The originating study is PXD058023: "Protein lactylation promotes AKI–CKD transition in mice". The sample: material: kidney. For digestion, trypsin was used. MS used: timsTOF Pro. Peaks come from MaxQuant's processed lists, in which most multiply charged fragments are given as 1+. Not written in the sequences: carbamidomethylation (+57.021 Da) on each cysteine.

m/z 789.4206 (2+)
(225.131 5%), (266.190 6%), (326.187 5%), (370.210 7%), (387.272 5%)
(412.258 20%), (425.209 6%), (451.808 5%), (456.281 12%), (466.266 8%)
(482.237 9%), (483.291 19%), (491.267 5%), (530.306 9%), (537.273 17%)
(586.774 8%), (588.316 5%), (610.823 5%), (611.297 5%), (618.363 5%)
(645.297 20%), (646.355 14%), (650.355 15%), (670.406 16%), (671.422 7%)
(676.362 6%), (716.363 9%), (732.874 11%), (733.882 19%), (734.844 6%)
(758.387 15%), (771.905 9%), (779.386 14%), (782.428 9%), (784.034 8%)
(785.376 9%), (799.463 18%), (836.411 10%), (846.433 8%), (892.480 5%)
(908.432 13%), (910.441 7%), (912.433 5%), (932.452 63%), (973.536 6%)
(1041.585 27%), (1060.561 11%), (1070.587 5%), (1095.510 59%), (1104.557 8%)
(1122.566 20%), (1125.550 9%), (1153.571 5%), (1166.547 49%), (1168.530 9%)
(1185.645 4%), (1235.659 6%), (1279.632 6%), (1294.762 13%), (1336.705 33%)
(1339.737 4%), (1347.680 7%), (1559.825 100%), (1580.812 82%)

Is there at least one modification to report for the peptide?
Yes (hydroxyisobutyrylation on K5).

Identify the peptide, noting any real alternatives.
LQTLK(hib)EELDFQK 0.90

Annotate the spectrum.
b4 at 456.281 | y4 at 537.273 | y5 at 650.355 | b5 at 670.406 | b11++ at 716.363 | y11++ at 732.874 | y6 at 779.386 | b6-NH3 at 782.428 | b6 at 799.463 | y7 at 908.432 | b8 at 1041.585 | y8-H2O at 1104.557 | y8 at 1122.566 | y9 at 1235.659 | y10 at 1336.705

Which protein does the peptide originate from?
Prelamin-A/C (Lmna, P48678), residues 197 to 208.